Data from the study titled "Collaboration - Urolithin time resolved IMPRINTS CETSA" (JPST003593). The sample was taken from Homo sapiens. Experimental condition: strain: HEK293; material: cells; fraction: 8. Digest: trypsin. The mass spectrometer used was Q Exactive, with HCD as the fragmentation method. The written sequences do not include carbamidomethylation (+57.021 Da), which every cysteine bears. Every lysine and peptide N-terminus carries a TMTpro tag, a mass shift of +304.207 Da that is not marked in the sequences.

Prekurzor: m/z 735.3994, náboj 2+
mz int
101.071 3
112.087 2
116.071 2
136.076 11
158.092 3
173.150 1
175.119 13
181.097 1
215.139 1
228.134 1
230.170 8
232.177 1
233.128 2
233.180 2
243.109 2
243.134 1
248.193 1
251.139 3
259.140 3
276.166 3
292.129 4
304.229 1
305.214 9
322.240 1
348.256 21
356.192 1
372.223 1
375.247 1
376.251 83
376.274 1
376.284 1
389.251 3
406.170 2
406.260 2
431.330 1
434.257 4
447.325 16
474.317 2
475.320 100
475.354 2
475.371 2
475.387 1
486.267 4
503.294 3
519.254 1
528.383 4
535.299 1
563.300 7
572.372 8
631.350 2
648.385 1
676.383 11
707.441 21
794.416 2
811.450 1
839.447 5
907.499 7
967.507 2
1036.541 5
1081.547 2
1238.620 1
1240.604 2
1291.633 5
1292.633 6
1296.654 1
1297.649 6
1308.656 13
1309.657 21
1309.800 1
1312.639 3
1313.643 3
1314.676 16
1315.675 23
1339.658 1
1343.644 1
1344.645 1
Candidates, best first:
  EELYQNLTR	0.99
Molecular formula: C58[13C]7H105N15[15N]2O21 | Calculated monoisotopic mass: 1468.7846 Da | Error: -0.3 ppm | Intensity explained: 21% | Cleavages seen: 8 of 8 | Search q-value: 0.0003 | Species: Homo sapiens | Stretches of unproven order: none
Matched peaks:
175.119	y1
676.383	b3
136.076	imm. Y
305.214	intact tag
907.499	y7
563.300	b2
1036.541	y8
839.447	b4
486.267	y4-NH3
434.257	b1
259.140	y2-NH3
158.092	y1-NH3
276.166	y2
101.071	imm. Q
389.251	y3
503.294	y4
967.507	b5
794.416	y6
112.087	imm. R-NH3
631.350	y5
1081.547	b6
406.260	a1
648.385	a3
811.450	a4
372.223	y3-NH3
535.299	a2